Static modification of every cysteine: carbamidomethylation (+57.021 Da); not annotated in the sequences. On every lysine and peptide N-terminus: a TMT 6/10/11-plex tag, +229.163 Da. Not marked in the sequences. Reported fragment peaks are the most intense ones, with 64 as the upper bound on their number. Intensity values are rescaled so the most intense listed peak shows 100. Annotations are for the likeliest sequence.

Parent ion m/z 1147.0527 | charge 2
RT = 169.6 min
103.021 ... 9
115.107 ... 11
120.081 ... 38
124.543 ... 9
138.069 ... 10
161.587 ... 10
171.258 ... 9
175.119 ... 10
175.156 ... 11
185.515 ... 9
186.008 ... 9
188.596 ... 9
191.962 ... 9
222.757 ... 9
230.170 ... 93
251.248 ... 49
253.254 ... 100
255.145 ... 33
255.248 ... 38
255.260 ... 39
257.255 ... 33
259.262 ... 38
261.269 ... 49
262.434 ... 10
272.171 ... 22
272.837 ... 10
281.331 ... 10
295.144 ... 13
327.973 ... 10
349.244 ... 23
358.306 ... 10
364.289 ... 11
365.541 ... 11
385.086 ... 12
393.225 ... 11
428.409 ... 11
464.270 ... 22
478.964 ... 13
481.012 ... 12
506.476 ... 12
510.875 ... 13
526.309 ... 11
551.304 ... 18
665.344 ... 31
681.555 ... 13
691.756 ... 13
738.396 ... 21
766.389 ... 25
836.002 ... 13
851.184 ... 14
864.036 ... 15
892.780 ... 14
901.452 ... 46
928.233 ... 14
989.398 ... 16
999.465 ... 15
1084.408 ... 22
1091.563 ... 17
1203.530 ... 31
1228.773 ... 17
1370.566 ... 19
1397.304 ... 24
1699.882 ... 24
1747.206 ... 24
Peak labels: 175.119: y1, 272.171: y2, 901.452: y7, 464.270: b2, 551.304: b3, 665.344: b4, 766.389: b5, 1091.563: b8, 255.145: y2-17, 999.465: y8-17, 349.244: a1, 738.396: a5, 120.081: imm. F, 230.170: tag ion
Candidate peptides:
  FSSNTPLDEGDTFFFSPR (highly likely, 90%)
Modifications: only the fixed ones
Monoisotopic mass: 2292.0902 Da
Matched intensity: 31%
Cleavages seen: 8 of 17
Neutral mass: 2292.091 Da
Order not fixed by the main ion series: F1-S2, P6-D8, E9-D11, T12-S16

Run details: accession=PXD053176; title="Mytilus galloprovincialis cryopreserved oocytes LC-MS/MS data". The origin of the sample is Mytilus galloprovincialis. Experimental condition: material: oocytes; multiplexed conditions: seawater control, DMSO 1.5 M, ethylene glycol 1.5 M, each cryoprotectant with flash freezing or monitored slow freezing; fraction: 5. Protease used: trypsin. For these measurements the instrument was LTQ Orbitrap Elite.